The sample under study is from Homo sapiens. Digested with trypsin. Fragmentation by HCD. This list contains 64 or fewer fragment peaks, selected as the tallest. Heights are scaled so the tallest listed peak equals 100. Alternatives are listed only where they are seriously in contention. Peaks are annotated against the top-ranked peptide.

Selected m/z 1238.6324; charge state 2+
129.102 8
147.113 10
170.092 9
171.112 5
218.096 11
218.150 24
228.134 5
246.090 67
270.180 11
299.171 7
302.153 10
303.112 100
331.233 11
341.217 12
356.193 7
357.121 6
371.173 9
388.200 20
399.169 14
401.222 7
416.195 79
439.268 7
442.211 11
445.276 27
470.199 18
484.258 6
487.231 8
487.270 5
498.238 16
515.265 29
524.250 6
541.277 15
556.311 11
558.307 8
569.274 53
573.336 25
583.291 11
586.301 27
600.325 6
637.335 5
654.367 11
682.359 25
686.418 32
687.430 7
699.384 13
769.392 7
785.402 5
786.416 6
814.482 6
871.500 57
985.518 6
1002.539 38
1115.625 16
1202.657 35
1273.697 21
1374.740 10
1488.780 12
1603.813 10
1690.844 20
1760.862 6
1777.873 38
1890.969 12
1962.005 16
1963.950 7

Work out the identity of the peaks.
| m/z | ion |
|---|---|
| 147.113 | y1 +K |
| 218.150 | y2 +A |
| 331.233 | y3 +I |
| 445.276 | y4 +N |
| 573.336 | y5 +Q |
| 686.418 | y6 +L |
| 814.482 | y7 +Q |
| 871.500 | y8 +G |
| 1002.539 | y9 +M |
| 1115.625 | y10 +L |
| 1202.657 | y11 +S |
| 1273.697 | y12 +A |
| 1374.740 | y13 +T |
| 1488.780 | y14 +N |
| 1603.813 | y15 +D |
| 1690.844 | y16 +S |
| 1777.873 | y17 +S |
| 1890.969 | y18 +L |
| 1962.005 | y19 +A |
| 246.090 | b2 +NM |
| 303.112 | b3 +G |
| 416.195 | b4 +L |
| 515.265 | b5 +V |
| 586.301 | b6 +A |
| 699.384 | b7 +L |
| 786.416 | b8 +S |
| 129.102 | y1-18 |
| 556.311 | y5-17 |
| 985.518 | y9-17 |
| 399.169 | b4-17 |
| 498.238 | b5-17 |
| 569.274 | b6-17 |
| 682.359 | b7-17 |
| 769.392 | b8-17 |
| 218.096 | a2 |
| 388.200 | a4 |
| 487.270 | a5 |
| 558.307 | a6 |
| 171.112 | internal GL |
| 228.134 | internal NI |
| 270.180 | internal GLV |
| 299.171 | internal GQL |
| 302.153 | internal MGL |
| 341.217 | internal GLVA |
| 356.193 | internal LQN |
| 401.222 | internal MGLV |

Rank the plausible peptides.
NMGLVALSSDNTASLMGQLQNIAK
Conf.: 99%

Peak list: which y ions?
y1, y2, y3, y4, y5, y6, y7, y8, y9, y10, y11, y12, y13, y14, y15, y16, y17, y18 and y19.

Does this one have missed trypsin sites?
Count: 0.